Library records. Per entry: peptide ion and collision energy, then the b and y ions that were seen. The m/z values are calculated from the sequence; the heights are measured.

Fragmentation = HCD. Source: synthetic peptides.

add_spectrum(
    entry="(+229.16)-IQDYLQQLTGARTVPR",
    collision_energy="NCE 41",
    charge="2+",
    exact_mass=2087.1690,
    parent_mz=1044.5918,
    msms=[(175.119, 18.0, "y(1)+"), (272.172, 24.0, "y(2)+"), (343.254, 46.0, "b(1)+"), (371.240, 9.0, "y(3)+"), (471.313, 21.0, "b(2)+"), (472.288, 10.0, "y(4)+"), (586.340, 100.0, "b(3)+"), (613.852, 2.0, "y(11)++"), (628.389, 2.0, "y(5)+"), (749.403, 32.0, "b(4)+"), (751.926, 23.0, "y(13)++"), (756.448, 4.0, "y(7)+"), (808.952, 3.0, "b(12)++"), (809.439, 2.0, "y(14)++"), (857.495, 2.0, "y(8)+"), (859.475, 3.0, "b(13)++"), (862.487, 22.0, "b(5)+"), (970.579, 3.0, "y(9)+"), (990.546, 16.0, "b(6)+"), (1098.638, 2.0, "y(10)+"), (1118.604, 12.0, "b(7)+"), (1226.696, 3.0, "y(11)+"), (1231.688, 3.0, "b(8)+")]
)

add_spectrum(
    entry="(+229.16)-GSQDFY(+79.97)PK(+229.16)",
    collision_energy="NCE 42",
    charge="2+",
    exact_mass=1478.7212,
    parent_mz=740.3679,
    msms=[(287.192, 20.0, "b(1)+"), (374.224, 20.0, "b(2)+"), (376.276, 24.0, "y(1)+"), (473.328, 99.0, "y(2)+"), (502.282, 14.0, "b(3)+"), (617.309, 100.0, "b(4)+"), (716.358, 6.0, "y(3)+"), (764.378, 29.0, "b(5)+"), (863.427, 7.0, "y(4)+"), (978.453, 2.0, "y(5)+"), (1007.407, 7.0, "b(6)+")]
)

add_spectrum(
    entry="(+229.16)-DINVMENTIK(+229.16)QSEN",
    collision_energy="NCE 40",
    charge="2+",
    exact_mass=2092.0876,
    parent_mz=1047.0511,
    msms=[(133.061, 2.0, "y(1)+"), (345.197, 100.0, "b(1)+"), (458.281, 21.0, "b(2)+"), (572.324, 48.0, "b(3)+"), (671.393, 19.0, "b(4)+"), (802.433, 8.0, "b(5)+"), (808.958, 2.0, "b(10)++"), (818.414, 1.0, "y(12)++"), (834.452, 6.0, "y(5)+"), (931.476, 6.0, "b(6)+"), (947.536, 2.0, "y(6)+"), (1045.519, 5.0, "b(7)+"), (1048.584, 1.0, "y(7)+"), (1146.566, 3.0, "b(8)+"), (1162.627, 1.0, "y(8)+"), (1259.650, 1.0, "b(9)+")]
)

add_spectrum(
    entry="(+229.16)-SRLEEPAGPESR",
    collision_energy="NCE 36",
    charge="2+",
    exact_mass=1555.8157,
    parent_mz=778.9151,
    msms=[(175.119, 48.0, "y(1)+"), (262.151, 100.0, "y(2)+"), (473.303, 10.0, "b(2)+"), (535.296, 9.0, "b(8)++"), (586.387, 9.0, "b(3)+"), (648.343, 17.0, "b(10)++"), (691.859, 12.0, "b(11)++"), (713.358, 90.0, "y(7)+"), (842.400, 28.0, "y(8)+"), (844.473, 58.0, "b(5)+"), (1012.562, 13.0, "b(7)+"), (1069.584, 17.0, "b(8)+"), (1084.527, 25.0, "y(10)+"), (1295.679, 30.0, "b(10)+"), (1382.711, 13.0, "b(11)+")]
)

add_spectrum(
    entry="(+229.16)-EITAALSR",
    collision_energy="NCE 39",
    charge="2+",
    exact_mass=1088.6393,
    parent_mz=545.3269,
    msms=[(175.119, 72.0, "y(1)+"), (262.151, 8.0, "y(2)+"), (359.213, 51.0, "b(1)+"), (375.235, 4.0, "y(3)+"), (446.272, 7.0, "y(4)+"), (472.297, 19.0, "b(2)+"), (517.309, 10.0, "y(5)+"), (573.345, 24.0, "b(3)+"), (618.357, 24.0, "y(6)+"), (644.382, 57.0, "b(4)+"), (715.419, 100.0, "b(5)+"), (731.441, 36.0, "y(7)+"), (828.503, 24.0, "b(6)+"), (915.535, 14.0, "b(7)+")]
)

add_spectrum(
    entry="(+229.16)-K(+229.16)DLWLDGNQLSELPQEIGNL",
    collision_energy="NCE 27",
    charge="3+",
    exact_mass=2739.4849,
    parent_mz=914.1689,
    msms=[(246.145, 4.0, "y(2)+"), (303.166, 3.0, "y(3)+"), (416.250, 4.0, "y(4)+"), (545.293, 2.0, "y(5)+"), (557.855, 1.0, "b(5)++"), (615.368, 7.0, "b(6)++"), (700.901, 2.0, "b(8)++"), (702.455, 2.0, "b(2)+"), (764.930, 12.0, "b(9)++"), (770.404, 22.0, "y(7)+"), (821.472, 19.0, "b(10)++"), (864.988, 10.0, "b(11)++"), (883.488, 5.0, "y(8)+"), (929.509, 57.0, "b(12)++"), (986.051, 100.0, "b(13)++"), (1098.607, 5.0, "b(15)++"), (1163.128, 11.0, "b(16)++"), (1219.670, 5.0, "b(17)++"), (1229.729, 3.0, "b(6)+"), (1248.181, 2.0, "b(18)++")]
)

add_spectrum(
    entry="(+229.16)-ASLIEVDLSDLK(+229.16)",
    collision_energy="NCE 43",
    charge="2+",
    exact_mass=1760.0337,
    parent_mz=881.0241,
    msms=[(301.207, 47.0, "b(1)+"), (376.276, 51.0, "y(1)+"), (388.239, 100.0, "b(2)+"), (489.360, 89.0, "y(2)+"), (501.323, 95.0, "b(3)+"), (604.387, 13.0, "y(3)+"), (614.407, 50.0, "b(4)+"), (691.419, 16.0, "y(4)+"), (743.450, 57.0, "b(5)+"), (804.503, 26.0, "y(5)+"), (842.518, 13.0, "b(6)+"), (919.530, 14.0, "y(6)+"), (957.545, 47.0, "b(7)+"), (1018.598, 7.0, "y(7)+"), (1070.630, 6.0, "b(8)+"), (1147.641, 9.0, "y(8)+"), (1157.661, 3.0, "b(9)+"), (1260.725, 5.0, "y(9)+"), (1272.688, 9.0, "b(10)+"), (1460.841, 4.0, "y(11)+")]
)

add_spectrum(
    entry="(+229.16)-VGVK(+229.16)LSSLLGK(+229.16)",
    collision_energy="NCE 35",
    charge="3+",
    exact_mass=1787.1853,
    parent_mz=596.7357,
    msms=[(273.694, 2.0, "y(3)++"), (329.239, 70.0, "b(1)+"), (330.236, 6.0, "y(4)++"), (376.276, 25.0, "y(1)+"), (386.260, 18.0, "b(2)+"), (421.797, 58.0, "b(4)++"), (433.297, 100.0, "y(2)+"), (478.339, 75.0, "b(5)++"), (485.328, 19.0, "b(3)+"), (521.855, 89.0, "b(6)++"), (546.381, 70.0, "y(3)+"), (565.371, 96.0, "b(7)++"), (621.913, 91.0, "b(8)++"), (652.439, 24.0, "y(8)++"), (659.465, 21.0, "y(4)+"), (678.455, 47.0, "b(9)++"), (701.974, 6.0, "y(9)++"), (706.966, 11.0, "b(10)++"), (730.484, 76.0, "y(10)++"), (746.497, 20.0, "y(5)+"), (833.529, 23.0, "y(6)+"), (946.613, 11.0, "y(7)+"), (955.670, 1.0, "b(5)+"), (1129.734, 2.0, "b(7)+")]
)

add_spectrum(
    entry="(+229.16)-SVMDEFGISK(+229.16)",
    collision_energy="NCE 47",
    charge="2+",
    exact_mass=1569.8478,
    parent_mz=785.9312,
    msms=[(317.202, 100.0, "b(1)+"), (376.276, 21.0, "y(1)+"), (416.271, 40.0, "b(2)+"), (463.308, 29.0, "y(2)+"), (547.311, 14.0, "b(3)+"), (576.392, 4.0, "y(3)+"), (633.413, 8.0, "y(4)+"), (662.338, 57.0, "b(4)+"), (780.482, 3.0, "y(5)+"), (791.381, 18.0, "b(5)+"), (909.524, 2.0, "y(6)+"), (938.449, 5.0, "b(6)+"), (995.471, 7.0, "b(7)+")]
)

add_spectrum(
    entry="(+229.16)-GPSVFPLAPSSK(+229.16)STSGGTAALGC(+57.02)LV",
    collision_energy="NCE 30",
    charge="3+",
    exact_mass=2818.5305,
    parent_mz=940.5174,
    msms=[(231.170, 22.0, "y(2)+"), (391.201, 9.0, "y(3)+"), (448.222, 5.0, "y(4)+"), (561.307, 8.0, "y(5)+"), (570.345, 20.0, "b(4)+"), (632.344, 6.0, "y(6)+"), (703.381, 3.0, "y(7)+"), (717.413, 60.0, "b(5)+"), (813.985, 22.0, "b(12)++"), (814.466, 19.0, "b(6)+"), (857.501, 11.0, "b(13)++"), (908.024, 20.0, "b(14)++"), (911.483, 4.0, "y(17)++"), (927.550, 14.0, "b(7)+"), (951.540, 20.0, "b(15)++"), (980.051, 11.0, "b(16)++"), (998.587, 44.0, "b(8)+"), (1008.562, 11.0, "b(17)++"), (1059.086, 25.0, "b(18)++"), (1094.604, 47.0, "b(19)++"), (1130.123, 100.0, "b(20)++"), (1186.665, 50.0, "b(21)++"), (1215.176, 24.0, "b(22)++"), (1295.191, 18.0, "b(23)++")]
)

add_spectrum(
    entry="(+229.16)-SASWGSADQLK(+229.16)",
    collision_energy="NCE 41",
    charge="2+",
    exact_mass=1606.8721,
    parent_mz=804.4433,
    msms=[(317.202, 100.0, "b(1)+"), (376.276, 98.0, "y(1)+"), (388.239, 82.0, "b(2)+"), (474.272, 5.0, "y(7)++"), (475.271, 99.0, "b(3)+"), (489.360, 36.0, "y(2)+"), (617.418, 44.0, "y(3)+"), (646.346, 1.0, "y(10)++"), (661.351, 23.0, "b(4)+"), (718.372, 26.0, "b(5)+"), (732.445, 14.0, "y(4)+"), (803.482, 7.0, "y(5)+"), (805.404, 21.0, "b(6)+"), (876.441, 8.0, "b(7)+"), (890.514, 7.0, "y(6)+"), (947.536, 16.0, "y(7)+"), (991.468, 42.0, "b(8)+"), (1119.527, 13.0, "b(9)+"), (1133.615, 5.0, "y(8)+"), (1220.647, 4.0, "y(9)+"), (1232.611, 3.0, "b(10)+"), (1291.684, 2.0, "y(10)+")]
)

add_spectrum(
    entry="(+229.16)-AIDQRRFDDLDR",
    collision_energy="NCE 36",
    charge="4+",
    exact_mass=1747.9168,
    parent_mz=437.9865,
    msms=[(175.119, 27.0, "y(1)+"), (290.146, 15.0, "y(2)+"), (301.207, 24.0, "b(1)+"), (403.230, 21.0, "y(3)+"), (407.543, 100.0, "y(9)+++"), (411.230, 5.0, "b(8)+++"), (414.291, 15.0, "b(2)+"), (449.572, 5.0, "b(9)+++"), (468.730, 4.0, "y(7)++"), (518.257, 17.0, "y(4)+"), (529.318, 74.0, "b(3)+"), (633.284, 4.0, "y(5)+"), (780.352, 1.0, "y(6)+")]
)

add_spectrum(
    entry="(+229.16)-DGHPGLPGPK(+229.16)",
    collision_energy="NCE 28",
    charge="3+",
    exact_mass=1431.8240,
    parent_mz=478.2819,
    msms=[(237.168, 11.0, "y(2)++"), (265.679, 2.0, "y(3)++"), (270.142, 4.0, "b(3)++"), (314.205, 96.0, "y(4)++"), (318.669, 3.0, "b(4)++"), (345.197, 2.0, "b(1)+"), (347.180, 84.0, "b(5)++"), (370.747, 6.0, "y(5)++"), (376.276, 3.0, "y(1)+"), (402.219, 3.0, "b(2)+"), (403.722, 84.0, "b(6)++"), (447.784, 28.0, "y(7)++"), (452.248, 3.0, "b(7)++"), (473.328, 26.0, "y(2)+"), (480.759, 9.0, "b(8)++"), (530.350, 26.0, "y(3)+"), (539.278, 55.0, "b(3)+"), (627.403, 100.0, "y(4)+"), (693.352, 6.0, "b(5)+"), (740.487, 2.0, "y(5)+"), (797.508, 2.0, "y(6)+"), (806.436, 24.0, "b(6)+")]
)